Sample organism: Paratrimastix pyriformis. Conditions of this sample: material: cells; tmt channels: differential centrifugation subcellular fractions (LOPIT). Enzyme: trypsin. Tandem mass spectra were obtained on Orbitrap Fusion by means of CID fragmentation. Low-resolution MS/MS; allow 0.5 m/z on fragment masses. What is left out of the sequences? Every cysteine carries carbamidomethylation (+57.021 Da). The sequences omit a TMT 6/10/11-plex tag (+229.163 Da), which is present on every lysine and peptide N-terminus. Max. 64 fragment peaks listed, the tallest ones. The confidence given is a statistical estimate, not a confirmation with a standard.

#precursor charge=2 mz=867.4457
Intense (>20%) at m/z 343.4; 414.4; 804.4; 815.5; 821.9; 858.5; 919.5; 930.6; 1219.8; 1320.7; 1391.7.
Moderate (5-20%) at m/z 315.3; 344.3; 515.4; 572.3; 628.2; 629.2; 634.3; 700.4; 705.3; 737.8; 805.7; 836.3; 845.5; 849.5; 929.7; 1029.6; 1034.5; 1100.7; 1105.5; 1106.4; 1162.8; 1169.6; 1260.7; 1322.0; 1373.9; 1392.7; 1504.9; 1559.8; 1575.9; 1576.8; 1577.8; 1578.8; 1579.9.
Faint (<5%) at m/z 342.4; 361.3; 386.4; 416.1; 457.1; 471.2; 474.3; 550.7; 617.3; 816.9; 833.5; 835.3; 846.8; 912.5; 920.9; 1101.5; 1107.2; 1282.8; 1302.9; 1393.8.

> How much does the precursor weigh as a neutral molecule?
Neutral mass: 1732.877 Da; formula: (m/z − 1.00728) × 2.

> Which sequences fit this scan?
IATGGADDVACIWR
Confidence: very strong

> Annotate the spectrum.
315.3: a(1), 343.4: b(1), 361.3: y(2), 386.4: a(2), 414.4: b(2), 474.3: y(3), 515.4: b(3), 617.3: y(4)-NH3, 634.3: y(4), 700.4: b(6), 705.3: y(5), 804.4: y(6), 815.5: b(7), 858.5: precursor-H2O++, 912.5: b(8)-H2O, 919.5: y(7), 930.6: b(8), 1029.6: b(9), 1034.5: y(8), 1100.7: b(10), 1101.5: b(10) isotope, 1105.5: y(9), 1162.8: y(10), 1219.8: y(11), 1260.7: b(11), 1320.7: y(12), 1373.9: b(12), 1391.7: y(13), 1392.7: y(13) isotope, 1559.8: b(13)

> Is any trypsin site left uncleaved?
No.

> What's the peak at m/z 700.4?
For m/z 700.4, the assignment is b(6): the first 6 residues (IATGGA), charge 1+.